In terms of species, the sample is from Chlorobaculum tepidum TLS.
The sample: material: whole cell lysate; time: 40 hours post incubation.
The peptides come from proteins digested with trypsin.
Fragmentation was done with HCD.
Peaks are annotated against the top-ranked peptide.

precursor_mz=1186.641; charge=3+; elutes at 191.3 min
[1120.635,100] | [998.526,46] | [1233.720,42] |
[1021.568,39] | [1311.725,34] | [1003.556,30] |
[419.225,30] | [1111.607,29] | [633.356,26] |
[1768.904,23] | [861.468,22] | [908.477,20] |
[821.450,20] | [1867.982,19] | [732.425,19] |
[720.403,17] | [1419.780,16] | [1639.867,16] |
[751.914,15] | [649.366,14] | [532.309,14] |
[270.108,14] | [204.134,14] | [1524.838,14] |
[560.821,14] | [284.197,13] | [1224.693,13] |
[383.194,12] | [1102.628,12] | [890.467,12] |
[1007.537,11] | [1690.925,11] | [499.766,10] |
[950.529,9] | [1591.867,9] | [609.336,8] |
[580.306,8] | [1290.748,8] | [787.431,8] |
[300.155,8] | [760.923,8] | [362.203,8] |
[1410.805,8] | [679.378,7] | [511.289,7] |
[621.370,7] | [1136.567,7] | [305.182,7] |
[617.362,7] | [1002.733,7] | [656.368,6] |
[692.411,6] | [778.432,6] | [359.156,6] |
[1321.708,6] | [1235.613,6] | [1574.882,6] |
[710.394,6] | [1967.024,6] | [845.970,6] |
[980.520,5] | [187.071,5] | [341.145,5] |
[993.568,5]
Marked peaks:
y2+ 204.134
y3+ 305.182
y4+ 362.203
y5+ 419.225
y6+ 532.309
y7+ 633.356
y8+ 732.425
y9+ 861.468
y10+ 998.526
y10++ 499.766
y11+ 1111.607
y12+ 1224.693
y13+ 1311.725
y13++ 656.368
y14+ 1410.805
y15+ 1524.838
y16+ 1639.867
y17+ 1768.904
y18+ 1867.982
b3+ 284.197
b6+ 649.366
b7+ 720.403
b8+ 821.450
b9+ 908.477
b10+ 1021.568
b10++ 511.289
b11+ 1120.635
b11++ 560.821
b12+ 1233.720
b12++ 617.362
b13+ 1290.748
b14+ 1419.780
b14++ 710.394
b15++ 760.923
b16+ 1591.867
b17+ 1690.925
b17++ 845.970
y10-H2O+ 980.520
b9-H2O+ 890.467
b10-H2O+ 1003.556
b11-H2O+ 1102.628
b15-H2O++ 751.914
b16-H2O++ 787.431
a6+ 621.370
a7+ 692.411
a10+ 993.568
int GE 187.071
int IGE 300.155
int GETA 359.156
Ranking: {"GILLDHATSLVIGETAVVEDNVSLLHEVTLGGTGK": "99%"}
Elemental formula: C156H261N41O53
Theoretical neutral mass: 3556.8988 Da
Cleavages seen: 29 of 34
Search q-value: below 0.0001
Protein: Serine acetyltransferase (cysE, Q8KCI5)
Location: 150-184
Species: Chlorobaculum tepidum
Residues whose order the peaks leave open: G1-L3, L4-H6, G34-K35